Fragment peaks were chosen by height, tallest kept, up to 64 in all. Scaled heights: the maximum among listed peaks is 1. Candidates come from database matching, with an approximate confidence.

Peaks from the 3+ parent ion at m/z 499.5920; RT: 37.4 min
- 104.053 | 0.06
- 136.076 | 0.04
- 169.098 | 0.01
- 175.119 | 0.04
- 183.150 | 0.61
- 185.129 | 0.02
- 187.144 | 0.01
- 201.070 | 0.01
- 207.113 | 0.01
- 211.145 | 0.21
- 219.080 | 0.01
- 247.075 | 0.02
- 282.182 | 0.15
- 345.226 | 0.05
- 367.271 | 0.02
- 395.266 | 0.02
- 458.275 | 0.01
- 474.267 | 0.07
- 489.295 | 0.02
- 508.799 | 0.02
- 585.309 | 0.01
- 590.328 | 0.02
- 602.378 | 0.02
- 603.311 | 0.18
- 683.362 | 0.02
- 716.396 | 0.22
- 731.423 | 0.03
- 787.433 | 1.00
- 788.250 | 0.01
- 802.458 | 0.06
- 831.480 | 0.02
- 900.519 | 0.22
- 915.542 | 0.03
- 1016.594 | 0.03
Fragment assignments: y1 +R 175.119; y3 +WK 489.295; y4 +L 602.378; y5 +E 731.423; y6 +A 802.458; y7 +L 915.542; y7++ 458.275; y8 +T 1016.594; y8++ 508.799; y9++ +Y 590.328; y11++ +DA 683.362; b2 +MD 247.075; a2 219.080; Imm-M 104.053; Imm-Y 136.076
Best candidate: MDAYTLAELWKR, probability 90%
PTMs: none | Elemental formula: C68H105N17O19S | Monoisotopic mass: 1495.7493 Da | Explained intensity: 13% | Cleavages seen: 10 of 11 | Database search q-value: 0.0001 | Protein: Small integral membrane protein (SAMN02745219_02203, A0A1M6I550) | Observed mass: 1495.754 Da | Order not fixed by the main ion series: W10-K11

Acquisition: The sample comes from Desulfofundulus sp. TPOSR. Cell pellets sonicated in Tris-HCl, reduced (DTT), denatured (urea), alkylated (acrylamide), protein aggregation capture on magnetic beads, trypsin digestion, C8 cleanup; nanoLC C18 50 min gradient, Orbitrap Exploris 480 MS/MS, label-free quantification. Experimental condition: strain: TPOSR (DSM 110707); genome: GCF_011393055.1; material: cells; treatment: lactate (20 mM) as electron donor; time: mid-exponential phase. The proteins were cleaved with trypsin. Fragmentation by HCD; spectra measured on Orbitrap Exploris 480.